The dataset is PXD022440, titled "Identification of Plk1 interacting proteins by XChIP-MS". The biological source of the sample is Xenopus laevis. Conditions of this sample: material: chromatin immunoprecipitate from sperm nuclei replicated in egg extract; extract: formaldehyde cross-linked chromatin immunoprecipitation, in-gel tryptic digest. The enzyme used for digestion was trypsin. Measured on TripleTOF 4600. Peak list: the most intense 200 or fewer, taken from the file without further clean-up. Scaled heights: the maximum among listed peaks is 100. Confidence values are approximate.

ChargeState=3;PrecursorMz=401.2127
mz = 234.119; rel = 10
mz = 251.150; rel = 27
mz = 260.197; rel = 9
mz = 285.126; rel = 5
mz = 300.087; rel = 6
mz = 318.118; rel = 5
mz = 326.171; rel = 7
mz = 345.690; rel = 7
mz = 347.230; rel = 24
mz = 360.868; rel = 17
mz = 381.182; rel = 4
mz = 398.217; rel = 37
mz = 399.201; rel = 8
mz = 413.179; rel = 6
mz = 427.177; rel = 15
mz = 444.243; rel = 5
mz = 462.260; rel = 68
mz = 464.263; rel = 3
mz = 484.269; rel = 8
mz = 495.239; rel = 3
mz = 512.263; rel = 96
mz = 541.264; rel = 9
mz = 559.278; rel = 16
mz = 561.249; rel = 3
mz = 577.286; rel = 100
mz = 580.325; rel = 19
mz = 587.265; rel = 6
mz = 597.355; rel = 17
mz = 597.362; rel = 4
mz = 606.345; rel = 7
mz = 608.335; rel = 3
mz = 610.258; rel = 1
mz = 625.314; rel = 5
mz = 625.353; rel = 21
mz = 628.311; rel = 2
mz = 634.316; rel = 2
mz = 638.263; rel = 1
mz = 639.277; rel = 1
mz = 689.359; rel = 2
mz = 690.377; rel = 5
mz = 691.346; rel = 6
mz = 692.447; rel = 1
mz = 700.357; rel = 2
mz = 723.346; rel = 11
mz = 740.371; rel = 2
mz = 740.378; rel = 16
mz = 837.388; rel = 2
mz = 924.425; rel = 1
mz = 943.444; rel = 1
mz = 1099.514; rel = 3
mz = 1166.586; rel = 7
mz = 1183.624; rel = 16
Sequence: LHFNLDDSLK
ID confidence: confident, 99%
Elemental formula: C54H84N14O17
Monoisotopic mass: 1200.6139 Da
Mass error: +2.0 ppm
Explained intensity: 69%
Bond coverage: 7 of 9
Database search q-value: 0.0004
From protein: Carnitine O-palmitoyltransferase 2, mitochondrial (cpt2, Q7ZXE1)
Location: 417-426
Taxon: Xenopus laevis
Measured neutral mass: 1200.616 Da
Peak annotations:
* 260.20 = y2+ +LK
* 347.23 = y3+ +S
* 462.26 = y4+ +D
* 577.29 = y5+ +D
* 690.38 = y6+ +L
* 345.69 = y6++
* 251.15 = b2+ +LH
* 398.22 = b3+ +F
* 512.26 = b4+ +N
* 625.35 = b5+ +L
* 740.37 = b6+ +D
* 444.24 = y4-H2O+
* 559.28 = y5-H2O+
* 495.24 = b4-NH3+
* 723.35 = b6-NH3+
* 837.39 = b7-H2O+
* 924.43 = b8-H2O+
* 484.27 = a4+
* 597.36 = a5+